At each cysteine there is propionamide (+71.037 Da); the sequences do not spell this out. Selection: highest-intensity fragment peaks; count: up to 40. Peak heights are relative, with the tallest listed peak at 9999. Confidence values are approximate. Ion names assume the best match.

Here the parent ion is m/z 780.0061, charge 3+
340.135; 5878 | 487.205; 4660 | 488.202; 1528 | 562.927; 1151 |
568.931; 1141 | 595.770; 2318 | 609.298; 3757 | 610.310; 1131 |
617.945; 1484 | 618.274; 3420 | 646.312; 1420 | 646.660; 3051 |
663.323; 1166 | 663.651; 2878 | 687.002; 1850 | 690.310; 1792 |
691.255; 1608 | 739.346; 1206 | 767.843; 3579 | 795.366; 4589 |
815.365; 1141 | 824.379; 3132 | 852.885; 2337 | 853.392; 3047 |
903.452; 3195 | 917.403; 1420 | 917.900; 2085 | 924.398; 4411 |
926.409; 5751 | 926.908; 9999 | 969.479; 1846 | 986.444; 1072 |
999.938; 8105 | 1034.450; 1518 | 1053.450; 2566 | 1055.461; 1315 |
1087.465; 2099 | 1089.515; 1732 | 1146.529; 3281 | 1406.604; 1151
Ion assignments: y2 +CF (340.135), y3 +F (487.205), y5 +GM(ox) (691.255), b10++ (595.770), b12 +TD (1406.604), b13++ +Q (767.843), b14++ +I (824.379), b15++ +G (852.885), b16++ +M(ox) (926.409), b17++ +F (999.938), b14-H2O++ (815.365), b16-H2O++ (917.403), b16-NH3++ (917.900), b15++ isotope (853.392), b16++ isotope (926.908)
Ranked matches:
1. EGSTHNWQHITDQIGM(ox)FCF, probability 90%
Modified residues: oxidation on M16
Calculated monoisotopic mass: 2336.9943 Da
Matched intensity: 51%
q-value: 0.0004
Protein: Aspartate aminotransferase, mitochondrial (GOT2, P00505)
Position in protein: 365-383
Precursor neutral mass: 2336.996 Da

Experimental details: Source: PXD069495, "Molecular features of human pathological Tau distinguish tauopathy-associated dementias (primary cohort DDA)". The sample was taken from Homo sapiens. For digestion, trypsin was used. Tandem mass spectra were obtained on timsTOF Pro.